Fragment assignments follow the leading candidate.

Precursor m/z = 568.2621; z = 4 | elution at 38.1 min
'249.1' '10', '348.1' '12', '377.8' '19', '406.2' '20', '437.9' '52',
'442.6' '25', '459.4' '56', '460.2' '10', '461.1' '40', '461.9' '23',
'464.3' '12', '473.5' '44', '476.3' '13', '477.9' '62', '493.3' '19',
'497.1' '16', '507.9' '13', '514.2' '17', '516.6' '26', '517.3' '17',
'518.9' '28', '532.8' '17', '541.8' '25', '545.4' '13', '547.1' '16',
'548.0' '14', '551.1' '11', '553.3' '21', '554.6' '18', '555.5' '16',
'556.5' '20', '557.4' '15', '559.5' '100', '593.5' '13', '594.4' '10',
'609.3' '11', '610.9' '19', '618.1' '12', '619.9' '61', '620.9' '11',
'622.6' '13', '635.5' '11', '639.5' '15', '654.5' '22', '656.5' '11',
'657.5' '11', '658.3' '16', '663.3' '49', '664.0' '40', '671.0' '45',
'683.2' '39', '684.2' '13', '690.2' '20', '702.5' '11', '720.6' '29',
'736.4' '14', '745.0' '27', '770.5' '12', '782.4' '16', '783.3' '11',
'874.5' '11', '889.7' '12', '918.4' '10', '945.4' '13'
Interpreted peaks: {"y4": 406.2, "y5": 493.3, "y7": 736.4, "y9++": 461.1, "y10++": 518.9, "y12++": 619.9, "y13++": 663.3, "y14++": 745.0, "b6": 782.4, "b7": 945.4, "b7++": 473.5, "b15++": 889.7}
Plausible peptides: {"SDLRYFYSDSDGKNESSSGR": 0.99}
Elemental formula: C94H140N28O38
Precursor error: +13.6 ppm
Matched intensity: 24%
Backbone bonds with an ion: 8 of 19
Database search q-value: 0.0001
Observed mass: 2269.019 Da

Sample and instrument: Cells washed in phosphate buffer, sonicated, proteins precipitated with 2D Clean-Up kit, resuspended in urea buffer; label-free LC-MS/MS on Orbitrap Fusion. Sample conditions: organism: Azotobacter chroococcum; strain: NCIMB 8003; material: cells. Proteins were subjected to digestion with trypsin. Spectra were acquired by CID fragmentation; the instrument was Orbitrap Fusion. Low-resolution MS/MS; allow 0.5 m/z on fragment masses.